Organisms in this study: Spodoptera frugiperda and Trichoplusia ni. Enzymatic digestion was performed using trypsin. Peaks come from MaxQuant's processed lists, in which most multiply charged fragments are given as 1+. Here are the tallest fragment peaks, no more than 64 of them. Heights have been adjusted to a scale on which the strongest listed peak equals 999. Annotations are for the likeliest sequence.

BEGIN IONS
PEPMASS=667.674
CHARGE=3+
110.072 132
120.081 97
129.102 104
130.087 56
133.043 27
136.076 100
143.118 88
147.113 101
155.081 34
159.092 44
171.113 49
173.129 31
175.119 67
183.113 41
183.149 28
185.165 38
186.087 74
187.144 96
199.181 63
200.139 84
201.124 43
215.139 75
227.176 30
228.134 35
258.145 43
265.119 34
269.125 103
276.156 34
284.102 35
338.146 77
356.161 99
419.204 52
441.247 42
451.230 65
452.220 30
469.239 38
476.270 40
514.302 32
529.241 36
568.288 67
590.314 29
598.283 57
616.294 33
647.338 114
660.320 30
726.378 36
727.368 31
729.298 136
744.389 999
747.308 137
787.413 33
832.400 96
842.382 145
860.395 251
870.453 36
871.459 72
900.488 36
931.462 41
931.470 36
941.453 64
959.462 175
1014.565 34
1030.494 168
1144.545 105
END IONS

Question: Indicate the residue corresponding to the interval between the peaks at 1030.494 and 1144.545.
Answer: The interval measures 114.051 and matches asparagine (N), residue mass 114.043.

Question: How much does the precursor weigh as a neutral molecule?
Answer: 2000.000 Da, which is the difference m/z − 1.00728 multiplied by 3.

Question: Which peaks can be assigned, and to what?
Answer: 147.11 -> y1 +K; 276.16 -> y2 +E; 476.27 -> y4 +SI; 590.31 -> y5 +N; 647.34 -> y6 +G; 744.39 -> y7 +P; 529.24 -> b4; 747.31 -> b5 +W(diox); 860.40 -> b6 +L; 959.46 -> b7 +V; 1030.49 -> b8 +A; 1144.55 -> b9 +N; 129.10 -> y1-H2O; 130.09 -> y1-NH3; 258.15 -> y2-H2O; 726.38 -> y7-H2O; 727.37 -> y7-NH3; 729.30 -> b5-H2O; 842.38 -> b6-H2O; 941.45 -> b7-H2O; 265.12 -> a2; 832.40 -> a6; 931.47 -> a7; 143.12 -> VA-CO internal; 155.08 -> PG internal; 171.11 -> VA internal; 173.13 -> SI-CO internal; 183.11 -> SI-H2O internal; 186.09 -> AN internal; 200.14 -> NI-CO internal; 201.12 -> SI internal; 228.13 -> NI internal; 269.13 -> PGN internal; 469.24 -> PGNSI internal; 568.29 -> VHW(diox)L internal; 598.28 -> PGNSIE internal; 110.07 -> immonium H; 136.08 -> immonium Y; 159.09 -> immonium W

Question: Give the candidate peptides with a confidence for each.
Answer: EYVHW(diox)LVANIPGNSIEK, probability 90%

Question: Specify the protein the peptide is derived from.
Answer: Large ribosomal subunit protein mL38 (LOC118281674, A0A9R0DKS6, Spodoptera frugiperda), residues 196 to 212 (shared; other genes: 1).

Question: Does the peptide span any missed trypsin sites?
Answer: None were missed.